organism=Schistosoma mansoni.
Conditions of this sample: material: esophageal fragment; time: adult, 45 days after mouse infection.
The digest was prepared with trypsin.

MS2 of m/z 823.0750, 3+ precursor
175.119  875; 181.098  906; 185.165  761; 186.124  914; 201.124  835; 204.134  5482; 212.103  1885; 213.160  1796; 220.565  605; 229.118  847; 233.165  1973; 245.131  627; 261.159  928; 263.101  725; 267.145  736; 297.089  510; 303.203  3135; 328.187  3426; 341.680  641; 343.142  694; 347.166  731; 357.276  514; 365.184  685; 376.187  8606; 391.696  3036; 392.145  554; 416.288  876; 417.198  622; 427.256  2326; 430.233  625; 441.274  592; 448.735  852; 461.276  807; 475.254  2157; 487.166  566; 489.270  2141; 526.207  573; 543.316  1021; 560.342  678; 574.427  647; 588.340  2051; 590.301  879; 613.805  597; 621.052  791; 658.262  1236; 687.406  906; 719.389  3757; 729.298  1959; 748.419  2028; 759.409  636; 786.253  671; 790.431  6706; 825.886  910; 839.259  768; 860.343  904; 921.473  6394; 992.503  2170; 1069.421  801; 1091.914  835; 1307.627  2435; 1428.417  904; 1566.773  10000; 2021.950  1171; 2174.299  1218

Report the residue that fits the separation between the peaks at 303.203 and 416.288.
The step is 113.085; leucine or isoleucine (L/I) has residue mass 113.084 and matches it.

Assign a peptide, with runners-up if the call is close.
LFDLVVMPGGMGGSNAMASSELVGK
Posterior probability: 99%

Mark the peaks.
376.19 b3; 790.43 y8; 921.47 y9; 204.13 y2; 719.39 y7; 328.19 int(DLV); 303.20 y3; 1307.63 y14; 427.26 int(DLVV); 992.50 y10; 475.25 int(FDLV); 489.27 b4; 588.34 b5; 233.17 a2; 212.10 int(PGG); 213.16 int(LV); 261.16 b2; 186.12 y2-H2O; 687.41 b6; 416.29 y4; 229.12 int(DL); 201.12 int(DL-CO); 461.28 a4; 185.17 int(LV-CO); 263.10 int(FD); 343.14 int(MPGG); 560.34 a5; 417.20 int(SSEL)

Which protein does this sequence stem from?
Family C56 non-peptidase homologue (C56 family) (G4VDR4), residues 64 to 88.

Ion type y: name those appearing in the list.
y2, y3, y4, y7, y8, y9, y10 and y14.